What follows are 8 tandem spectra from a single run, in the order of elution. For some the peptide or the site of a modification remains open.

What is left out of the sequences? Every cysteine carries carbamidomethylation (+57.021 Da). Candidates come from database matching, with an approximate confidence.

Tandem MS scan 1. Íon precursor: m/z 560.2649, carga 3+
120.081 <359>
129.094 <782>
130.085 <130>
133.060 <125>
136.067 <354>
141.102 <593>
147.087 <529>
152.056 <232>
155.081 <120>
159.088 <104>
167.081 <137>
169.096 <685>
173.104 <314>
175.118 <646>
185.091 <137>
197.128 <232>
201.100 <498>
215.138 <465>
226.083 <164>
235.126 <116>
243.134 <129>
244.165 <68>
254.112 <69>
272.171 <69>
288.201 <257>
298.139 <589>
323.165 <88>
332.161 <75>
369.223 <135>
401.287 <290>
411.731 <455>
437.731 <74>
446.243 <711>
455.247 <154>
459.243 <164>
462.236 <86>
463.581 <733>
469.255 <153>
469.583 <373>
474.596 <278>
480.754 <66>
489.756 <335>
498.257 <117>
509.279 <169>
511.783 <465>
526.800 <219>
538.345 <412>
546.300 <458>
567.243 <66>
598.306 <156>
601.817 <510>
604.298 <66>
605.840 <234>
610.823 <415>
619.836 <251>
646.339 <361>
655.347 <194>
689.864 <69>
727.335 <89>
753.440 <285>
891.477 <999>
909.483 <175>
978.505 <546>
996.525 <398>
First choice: SSPAELSSS(ph)SQHLLR - 80%; SSPAELSS(ph)SSQHLLR - 10%
These differ only in where the modification sits.
Labelled peaks for the first candidate:
120.081 <359> (?)
129.094 <782> (?)
130.085 <130> (?)
133.060 <125> (?)
136.067 <354> (?)
141.102 <593> (?)
147.087 <529> (?)
152.056 <232> (?)
155.081 <120> (?)
159.088 <104> (?)
167.081 <137> (?)
169.096 <685> (?)
173.104 <314> (?)
175.118 <646> (y(1))
185.091 <137> (?)
197.128 <232> (?)
201.100 <498> (?)
215.138 <465> (?)
226.083 <164> (?)
235.126 <116> (?)
243.134 <129> (?)
244.165 <68> (?)
254.112 <69> (b(3)-H2O)
272.171 <69> (?)
288.201 <257> (y(2))
298.139 <589> (?)
323.165 <88> (?)
332.161 <75> (?)
369.223 <135> (?)
401.287 <290> (y(3))
411.731 <455> (y(7)-H3PO4(2+))
437.731 <74> (?)
446.243 <711> (?)
455.247 <154> (y(8)-H3PO4(2+))
459.243 <164> (?)
462.236 <86> (?)
463.581 <733> (?)
469.255 <153> (?)
469.583 <373> (?)
474.596 <278> (?)
480.754 <66> (?)
489.756 <335> (?)
498.257 <117> (?)
509.279 <169> (?)
511.783 <465> (?)
526.800 <219> (?)
538.345 <412> (y(4))
546.300 <458> (?)
567.243 <66> (?)
598.306 <156> (?)
601.817 <510> (?)
604.298 <66> (y(10)(2+))
605.840 <234> (?)
610.823 <415> (?)
619.836 <251> (y(11)-H3PO4(2+))
646.339 <361> (?)
655.347 <194> (y(12)-H3PO4(2+))
689.864 <69> (?)
727.335 <89> (?)
753.440 <285> (y(6))
891.477 <999> (?)
909.483 <175> (y(8)-H3PO4)
978.505 <546> (?)
996.525 <398> (y(9)-H3PO4)

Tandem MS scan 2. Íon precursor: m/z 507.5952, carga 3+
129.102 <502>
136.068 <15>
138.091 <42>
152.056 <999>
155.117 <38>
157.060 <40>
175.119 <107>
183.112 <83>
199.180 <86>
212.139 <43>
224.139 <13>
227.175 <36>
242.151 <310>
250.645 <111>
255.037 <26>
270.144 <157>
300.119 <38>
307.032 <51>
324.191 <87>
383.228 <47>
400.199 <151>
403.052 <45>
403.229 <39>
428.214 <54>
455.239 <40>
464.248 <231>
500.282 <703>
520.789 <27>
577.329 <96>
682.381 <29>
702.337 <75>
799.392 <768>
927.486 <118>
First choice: SS(ph)IIIKPSDPVER - 70%; S(ph)SIIIKPSDPVER - 30%
These differ only in where the modification sits.
Labelled peaks for the first candidate:
129.102 <502> (?)
136.068 <15> (?)
138.091 <42> (?)
152.056 <999> (?)
155.117 <38> (?)
157.060 <40> (b(2)-H3PO4)
175.119 <107> (y(1))
183.112 <83> (?)
199.180 <86> (int. II-CO)
212.139 <43> (?)
224.139 <13> (?)
227.175 <36> (int. II)
242.151 <310> (?)
250.645 <111> (y(4)(2+))
255.037 <26> (b(2))
270.144 <157> (b(3)-H3PO4)
300.119 <38> (int. PSD)
307.032 <51> (?)
324.191 <87> (?)
383.228 <47> (b(4)-H3PO4)
400.199 <151> (y(7)(2+))
403.052 <45> (?)
403.229 <39> (y(3))
428.214 <54> (int. KPSD)
455.239 <40> (y(8)-H2O(2+))
464.248 <231> (y(8)(2+))
500.282 <703> (y(4))
520.789 <27> (y(9)(2+))
577.329 <96> (y(10)(2+))
682.381 <29> (?)
702.337 <75> (y(6))
799.392 <768> (y(7))
927.486 <118> (y(8))

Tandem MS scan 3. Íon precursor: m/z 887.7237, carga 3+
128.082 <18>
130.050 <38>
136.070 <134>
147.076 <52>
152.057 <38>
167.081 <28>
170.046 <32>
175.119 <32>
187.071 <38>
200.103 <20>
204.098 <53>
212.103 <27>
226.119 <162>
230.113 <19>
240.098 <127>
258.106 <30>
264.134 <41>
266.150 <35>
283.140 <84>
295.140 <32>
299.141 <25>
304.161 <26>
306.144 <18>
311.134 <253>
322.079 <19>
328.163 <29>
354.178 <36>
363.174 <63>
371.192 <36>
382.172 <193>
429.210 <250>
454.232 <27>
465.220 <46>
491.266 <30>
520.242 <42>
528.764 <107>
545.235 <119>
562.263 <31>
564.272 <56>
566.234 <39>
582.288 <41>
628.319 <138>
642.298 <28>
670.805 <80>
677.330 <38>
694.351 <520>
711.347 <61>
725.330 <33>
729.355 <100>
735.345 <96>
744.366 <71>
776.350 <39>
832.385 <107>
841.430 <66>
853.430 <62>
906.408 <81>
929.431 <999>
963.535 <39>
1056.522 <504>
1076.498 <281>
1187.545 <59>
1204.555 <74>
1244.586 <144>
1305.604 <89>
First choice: QQAAYYAQTS(ph)PQGMPQHPPAPQGQ - 75%; QQAAYYAQT(ph)SPQGMPQHPPAPQGQ - 10%
These differ only in where the modification sits.
Labelled peaks for the first candidate:
128.082 <18> (?)
130.050 <38> (y(1)-NH3)
136.070 <134> (?)
147.076 <52> (y(1))
152.057 <38> (?)
167.081 <28> (?)
170.046 <32> (?)
175.119 <32> (?)
187.071 <38> (y(2)-NH3)
200.103 <20> (int. QA)
204.098 <53> (y(2))
212.103 <27> (int. QT-H2O)
226.119 <162> (int. PQ)
230.113 <19> (int. QT)
240.098 <127> (b(2)-NH3)
258.106 <30> (?)
264.134 <41> (?)
266.150 <35> (int. PPA)
283.140 <84> (int. PQG)
295.140 <32> (?)
299.141 <25> (?)
304.161 <26> (?)
306.144 <18> (int. AAY)
311.134 <253> (b(3)-NH3)
322.079 <19> (?)
328.163 <29> (b(3))
354.178 <36> (int. APQG)
363.174 <63> (?)
371.192 <36> (?)
382.172 <193> (b(4)-NH3)
429.210 <250> (y(4))
454.232 <27> (?)
465.220 <46> (?)
491.266 <30> (?)
520.242 <42> (?)
528.764 <107> (y(10)(2+))
545.235 <119> (b(5)-NH3)
562.263 <31> (b(5))
564.272 <56> (?)
566.234 <39> (?)
582.288 <41> (?)
628.319 <138> (int. PQHPPA)
642.298 <28> (?)
670.805 <80> (?)
677.330 <38> (y(7)-NH3)
694.351 <520> (y(7))
711.347 <61> (?)
725.330 <33> (b(6))
729.355 <100> (?)
735.345 <96> (y(14)(2+))
744.366 <71> (?)
776.350 <39> (?)
832.385 <107> (?)
841.430 <66> (?)
853.430 <62> (?)
906.408 <81> (b(8)-H2O)
929.431 <999> (?)
963.535 <39> (?)
1056.522 <504> (y(10))
1076.498 <281> (?)
1187.545 <59> (?)
1204.555 <74> (?)
1244.586 <144> (y(12))
1305.604 <89> (?)

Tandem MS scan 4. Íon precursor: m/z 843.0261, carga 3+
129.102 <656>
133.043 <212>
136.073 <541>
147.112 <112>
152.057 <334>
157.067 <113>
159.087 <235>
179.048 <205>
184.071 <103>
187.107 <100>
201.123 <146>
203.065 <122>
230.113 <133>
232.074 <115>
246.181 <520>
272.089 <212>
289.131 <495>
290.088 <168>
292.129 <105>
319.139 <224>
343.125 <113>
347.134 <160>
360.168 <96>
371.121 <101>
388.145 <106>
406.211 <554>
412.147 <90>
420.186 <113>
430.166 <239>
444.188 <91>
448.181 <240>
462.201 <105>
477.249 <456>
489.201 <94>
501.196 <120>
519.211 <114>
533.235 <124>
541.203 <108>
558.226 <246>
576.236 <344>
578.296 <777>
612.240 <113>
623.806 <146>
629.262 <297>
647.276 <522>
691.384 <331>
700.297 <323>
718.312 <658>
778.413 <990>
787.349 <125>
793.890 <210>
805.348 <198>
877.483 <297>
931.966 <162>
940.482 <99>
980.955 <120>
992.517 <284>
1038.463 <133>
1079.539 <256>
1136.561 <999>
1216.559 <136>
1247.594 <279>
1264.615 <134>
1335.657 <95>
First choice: GGS(ph)YTQAASSDSAQGSDVSLTACKV - 70%; GGSYT(ph)QAASSDSAQGSDVSLTACKV - 25%
These differ only in where the modification sits.
Labelled peaks for the first candidate:
129.102 <656> (?)
133.043 <212> (imm C(cam))
136.073 <541> (?)
147.112 <112> (?)
152.057 <334> (?)
157.067 <113> (?)
159.087 <235> (?)
179.048 <205> (?)
184.071 <103> (b(3)-H3PO4)
187.107 <100> (int. VS)
201.123 <146> (int. SL)
203.065 <122> (int. SD)
230.113 <133> (int. TQ)
232.074 <115> (int. AC)
246.181 <520> (y(2))
272.089 <212> (?)
289.131 <495> (int. CK)
290.088 <168> (?)
292.129 <105> (?)
319.139 <224> (?)
343.125 <113> (?)
347.134 <160> (b(4)-H3PO4)
360.168 <96> (int. ACK)
371.121 <101> (?)
388.145 <106> (int. QGSD)
406.211 <554> (y(3))
412.147 <90> (?)
420.186 <113> (?)
430.166 <239> (?)
444.188 <91> (?)
448.181 <240> (b(5)-H3PO4)
462.201 <105> (?)
477.249 <456> (y(4))
489.201 <94> (?)
501.196 <120> (?)
519.211 <114> (?)
533.235 <124> (?)
541.203 <108> (?)
558.226 <246> (?)
576.236 <344> (b(6)-H3PO4)
578.296 <777> (y(5))
612.240 <113> (?)
623.806 <146> (y(12)-H2O(2+))
629.262 <297> (?)
647.276 <522> (b(7)-H3PO4)
691.384 <331> (y(6))
700.297 <323> (?)
718.312 <658> (b(8)-H3PO4)
778.413 <990> (y(7))
787.349 <125> (?)
793.890 <210> (?)
805.348 <198> (b(9)-H3PO4)
877.483 <297> (y(8))
931.966 <162> (?)
940.482 <99> (?)
980.955 <120> (?)
992.517 <284> (?)
1038.463 <133> (?)
1079.539 <256> (y(10))
1136.561 <999> (y(11))
1216.559 <136> (?)
1247.594 <279> (y(12)-NH3)
1264.615 <134> (y(12))
1335.657 <95> (y(13))

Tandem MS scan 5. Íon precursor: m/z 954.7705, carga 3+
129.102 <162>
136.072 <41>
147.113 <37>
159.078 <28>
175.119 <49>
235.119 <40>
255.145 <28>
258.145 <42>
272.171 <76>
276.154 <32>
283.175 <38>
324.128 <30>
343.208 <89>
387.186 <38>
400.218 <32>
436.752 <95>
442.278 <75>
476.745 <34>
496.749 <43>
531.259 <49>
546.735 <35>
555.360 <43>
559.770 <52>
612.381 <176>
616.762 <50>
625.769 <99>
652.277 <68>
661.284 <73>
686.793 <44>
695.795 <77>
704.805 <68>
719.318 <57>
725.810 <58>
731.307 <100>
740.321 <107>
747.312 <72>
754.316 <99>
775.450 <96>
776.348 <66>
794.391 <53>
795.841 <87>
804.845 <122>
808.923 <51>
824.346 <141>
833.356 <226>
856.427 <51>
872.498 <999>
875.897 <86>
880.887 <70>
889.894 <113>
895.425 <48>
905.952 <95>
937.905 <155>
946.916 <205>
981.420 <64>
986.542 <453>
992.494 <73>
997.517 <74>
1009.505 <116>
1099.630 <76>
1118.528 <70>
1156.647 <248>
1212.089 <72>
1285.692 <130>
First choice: TGS(ph)GGPGNHPHGPDASAEGLNPYGLVAPR - 85%; T(ph)GSGGPGNHPHGPDASAEGLNPYGLVAPR - 10%
These differ only in where the modification sits.
Labelled peaks for the first candidate:
129.102 <162> (?)
136.072 <41> (?)
147.113 <37> (?)
159.078 <28> (b(2))
175.119 <49> (y(1))
235.119 <40> (int. HP)
255.145 <28> (y(2)-NH3)
258.145 <42> (?)
272.171 <76> (y(2))
276.154 <32> (?)
283.175 <38> (?)
324.128 <30> (?)
343.208 <89> (y(3))
387.186 <38> (?)
400.218 <32> (?)
436.752 <95> (y(8)(2+))
442.278 <75> (y(4))
476.745 <34> (?)
496.749 <43> (?)
531.259 <49> (?)
546.735 <35> (?)
555.360 <43> (y(5))
559.770 <52> (?)
612.381 <176> (y(6))
616.762 <50> (?)
625.769 <99> (b(14)-H3PO4(2+))
652.277 <68> (?)
661.284 <73> (b(15)-H3PO4(2+))
686.793 <44> (?)
695.795 <77> (?)
704.805 <68> (b(16)-H3PO4(2+))
719.318 <57> (?)
725.810 <58> (?)
731.307 <100> (?)
740.321 <107> (b(17)-H3PO4(2+))
747.312 <72> (b(9)-H3PO4)
754.316 <99> (?)
775.450 <96> (y(7))
776.348 <66> (?)
794.391 <53> (?)
795.841 <87> (?)
804.845 <122> (b(18)-H3PO4(2+))
808.923 <51> (?)
824.346 <141> (?)
833.356 <226> (b(19)-H3PO4(2+))
856.427 <51> (?)
872.498 <999> (y(8))
875.897 <86> (?)
880.887 <70> (?)
889.894 <113> (b(20)-H3PO4(2+))
895.425 <48> (?)
905.952 <95> (?)
937.905 <155> (?)
946.916 <205> (b(21)-H3PO4(2+))
981.420 <64> (b(11)-H3PO4)
986.542 <453> (y(9))
992.494 <73> (?)
997.517 <74> (?)
1009.505 <116> (y(20)(2+))
1099.630 <76> (y(10))
1118.528 <70> (?)
1156.647 <248> (y(11))
1212.089 <72> (y(24)(2+))
1285.692 <130> (y(12))

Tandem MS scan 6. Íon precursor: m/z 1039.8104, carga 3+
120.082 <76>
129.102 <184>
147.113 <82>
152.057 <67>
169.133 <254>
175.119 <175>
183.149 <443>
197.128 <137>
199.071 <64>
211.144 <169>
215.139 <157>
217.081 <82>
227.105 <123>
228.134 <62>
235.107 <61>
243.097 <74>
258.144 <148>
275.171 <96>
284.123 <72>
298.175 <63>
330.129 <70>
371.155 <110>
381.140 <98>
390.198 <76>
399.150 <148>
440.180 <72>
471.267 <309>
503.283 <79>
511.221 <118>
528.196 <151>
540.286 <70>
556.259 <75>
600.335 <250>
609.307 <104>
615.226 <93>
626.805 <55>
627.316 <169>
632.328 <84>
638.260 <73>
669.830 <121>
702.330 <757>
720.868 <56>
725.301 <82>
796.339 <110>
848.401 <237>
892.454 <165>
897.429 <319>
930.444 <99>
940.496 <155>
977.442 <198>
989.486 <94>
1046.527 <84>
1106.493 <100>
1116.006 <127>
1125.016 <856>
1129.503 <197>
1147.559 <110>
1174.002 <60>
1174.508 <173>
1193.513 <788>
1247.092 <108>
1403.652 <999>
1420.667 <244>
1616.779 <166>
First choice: SSVS(ph)DAPVHITASGEPVPISEESEELDQK - 35%; S(ph)SVSDAPVHITASGEPVPISEESEELDQK - 30%; SS(ph)VSDAPVHITASGEPVPISEESEELDQK - 20%
These differ only in where the modification sits.
Labelled peaks for the first candidate:
120.082 <76> (?)
129.102 <184> (y(1)-H2O)
147.113 <82> (y(1))
152.057 <67> (?)
169.133 <254> (?)
175.119 <175> (?)
183.149 <443> (?)
197.128 <137> (?)
199.071 <64> (?)
211.144 <169> (?)
215.139 <157> (?)
217.081 <82> (?)
227.105 <123> (?)
228.134 <62> (?)
235.107 <61> (?)
243.097 <74> (?)
258.144 <148> (y(2)-NH3)
275.171 <96> (y(2))
284.123 <72> (int. DAP)
298.175 <63> (int. PIS)
330.129 <70> (?)
371.155 <110> (int. SGEP)
381.140 <98> (?)
390.198 <76> (y(3))
399.150 <148> (?)
440.180 <72> (?)
471.267 <309> (?)
503.283 <79> (y(4))
511.221 <118> (?)
528.196 <151> (?)
540.286 <70> (?)
556.259 <75> (int. PISEE)
600.335 <250> (?)
609.307 <104> (?)
615.226 <93> (?)
626.805 <55> (?)
627.316 <169> (?)
632.328 <84> (y(5))
638.260 <73> (?)
669.830 <121> (?)
702.330 <757> (y(12)(2+))
720.868 <56> (?)
725.301 <82> (?)
796.339 <110> (?)
848.401 <237> (y(7))
892.454 <165> (?)
897.429 <319> (?)
930.444 <99> (?)
940.496 <155> (?)
977.442 <198> (y(8))
989.486 <94> (?)
1046.527 <84> (?)
1106.493 <100> (y(9))
1116.006 <127> (?)
1125.016 <856> (?)
1129.503 <197> (?)
1147.559 <110> (?)
1174.002 <60> (?)
1174.508 <173> (b(11))
1193.513 <788> (y(10))
1247.092 <108> (?)
1403.652 <999> (y(12))
1420.667 <244> (b(15)-H3PO4)
1616.779 <166> (b(17)-H3PO4)

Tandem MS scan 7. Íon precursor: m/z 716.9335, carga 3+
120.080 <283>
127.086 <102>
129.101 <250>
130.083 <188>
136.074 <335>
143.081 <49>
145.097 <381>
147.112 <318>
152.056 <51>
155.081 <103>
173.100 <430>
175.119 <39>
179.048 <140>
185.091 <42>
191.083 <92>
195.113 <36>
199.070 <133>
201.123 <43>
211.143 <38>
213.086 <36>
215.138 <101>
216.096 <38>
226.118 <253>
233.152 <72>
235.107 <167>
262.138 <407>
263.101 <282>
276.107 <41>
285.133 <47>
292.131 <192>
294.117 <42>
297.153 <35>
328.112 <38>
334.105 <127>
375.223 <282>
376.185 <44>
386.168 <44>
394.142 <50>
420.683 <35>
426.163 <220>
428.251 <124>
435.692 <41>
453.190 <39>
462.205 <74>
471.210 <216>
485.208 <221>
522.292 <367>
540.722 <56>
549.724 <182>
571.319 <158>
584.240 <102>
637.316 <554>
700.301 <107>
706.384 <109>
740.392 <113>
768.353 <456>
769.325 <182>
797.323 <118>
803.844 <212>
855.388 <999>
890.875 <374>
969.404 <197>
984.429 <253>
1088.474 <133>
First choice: AT(ph)SSHFSAS(ph)EESMDFLDK - 35%; ATSSHFS(ph)AS(ph)EESMDFLDK - 25%; ATSS(ph)HFSAS(ph)EESMDFLDK - 15%; ATS(ph)SHFSAS(ph)EESMDFLDK - 15%
These differ only in where the modification sits.
Labelled peaks for the first candidate:
120.080 <283> (imm F)
127.086 <102> (?)
129.101 <250> (y(1)-H2O)
130.083 <188> (?)
136.074 <335> (?)
143.081 <49> (?)
145.097 <381> (?)
147.112 <318> (y(1))
152.056 <51> (?)
155.081 <103> (b(2)-H3PO4)
173.100 <430> (?)
175.119 <39> (?)
179.048 <140> (?)
185.091 <42> (?)
191.083 <92> (?)
195.113 <36> (?)
199.070 <133> (?)
201.123 <43> (?)
211.143 <38> (?)
213.086 <36> (?)
215.138 <101> (?)
216.096 <38> (?)
226.118 <253> (?)
233.152 <72> (?)
235.107 <167> (?)
262.138 <407> (y(2))
263.101 <282> (?)
276.107 <41> (?)
285.133 <47> (?)
292.131 <192> (?)
294.117 <42> (?)
297.153 <35> (?)
328.112 <38> (?)
334.105 <127> (int. SMD)
375.223 <282> (y(3))
376.185 <44> (int. DFL)
386.168 <44> (?)
394.142 <50> (int. MDF)
420.683 <35> (?)
426.163 <220> (?)
428.251 <124> (?)
435.692 <41> (?)
453.190 <39> (?)
462.205 <74> (?)
471.210 <216> (?)
485.208 <221> (?)
522.292 <367> (y(4))
540.722 <56> (?)
549.724 <182> (?)
571.319 <158> (?)
584.240 <102> (?)
637.316 <554> (y(5))
700.301 <107> (b(7)-H3PO4)
706.384 <109> (?)
740.392 <113> (?)
768.353 <456> (y(6))
769.325 <182> (?)
797.323 <118> (?)
803.844 <212> (?)
855.388 <999> (y(7))
890.875 <374> (?)
969.404 <197> (?)
984.429 <253> (y(8))
1088.474 <133> (?)

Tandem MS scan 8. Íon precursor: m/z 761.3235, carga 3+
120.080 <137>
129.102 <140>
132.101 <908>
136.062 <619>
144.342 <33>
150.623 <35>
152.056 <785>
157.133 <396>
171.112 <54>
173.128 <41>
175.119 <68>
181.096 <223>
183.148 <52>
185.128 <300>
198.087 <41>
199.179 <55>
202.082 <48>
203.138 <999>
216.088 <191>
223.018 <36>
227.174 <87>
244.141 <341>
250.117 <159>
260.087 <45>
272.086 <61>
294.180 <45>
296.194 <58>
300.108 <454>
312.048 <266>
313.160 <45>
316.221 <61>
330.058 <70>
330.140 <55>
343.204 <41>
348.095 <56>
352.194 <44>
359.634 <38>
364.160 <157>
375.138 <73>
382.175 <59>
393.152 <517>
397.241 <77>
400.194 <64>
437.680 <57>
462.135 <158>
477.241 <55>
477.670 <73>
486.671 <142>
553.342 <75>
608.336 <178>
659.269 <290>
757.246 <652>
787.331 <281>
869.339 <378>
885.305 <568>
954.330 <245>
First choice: RSS(ph)SSGDQSSDSLNS(ph)PTLLAL - 20%; RSSS(ph)SGDQSSDSLNS(ph)PTLLAL - 15%; RSSSS(ph)GDQSSDSLNS(ph)PTLLAL - 10%; RSS(ph)SSGDQSSDS(ph)LNSPTLLAL - 5%
These differ only in where the modification sits.
Labelled peaks for the first candidate:
120.080 <137> (?)
129.102 <140> (?)
132.101 <908> (y(1))
136.062 <619> (?)
144.342 <33> (?)
150.623 <35> (?)
152.056 <785> (?)
157.133 <396> (?)
171.112 <54> (?)
173.128 <41> (?)
175.119 <68> (?)
181.096 <223> (?)
183.148 <52> (?)
185.128 <300> (y(2)-H2O)
198.087 <41> (?)
199.179 <55> (int. LL-CO)
202.082 <48> (?)
203.138 <999> (y(2))
216.088 <191> (?)
223.018 <36> (?)
227.174 <87> (int. LL)
244.141 <341> (b(2))
250.117 <159> (?)
260.087 <45> (int. SGD)
272.086 <61> (?)
294.180 <45> (?)
296.194 <58> (?)
300.108 <454> (?)
312.048 <266> (?)
313.160 <45> (b(3)-H3PO4)
316.221 <61> (y(3))
330.058 <70> (?)
330.140 <55> (b(7)-H3PO4(2+))
343.204 <41> (?)
348.095 <56> (?)
352.194 <44> (?)
359.634 <38> (?)
364.160 <157> (?)
375.138 <73> (?)
382.175 <59> (?)
393.152 <517> (?)
397.241 <77> (?)
400.194 <64> (b(4)-H3PO4)
437.680 <57> (b(9)-H3PO4(2+))
462.135 <158> (?)
477.241 <55> (?)
477.670 <73> (b(9)-H2O(2+))
486.671 <142> (b(9)(2+))
553.342 <75> (?)
608.336 <178> (?)
659.269 <290> (b(7)-H3PO4)
757.246 <652> (b(7))
787.331 <281> (b(8)-H3PO4)
869.339 <378> (?)
885.305 <568> (b(8))
954.330 <245> (b(9)-H2O)

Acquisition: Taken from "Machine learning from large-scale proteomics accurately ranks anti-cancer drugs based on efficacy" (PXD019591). Derived from Homo sapiens. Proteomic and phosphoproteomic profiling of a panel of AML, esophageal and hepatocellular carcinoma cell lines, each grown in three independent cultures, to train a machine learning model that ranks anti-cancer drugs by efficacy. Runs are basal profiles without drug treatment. Experimental condition: material: cancer cell line. enzyme=trypsin. The mass spectrometer was Q Exactive Plus.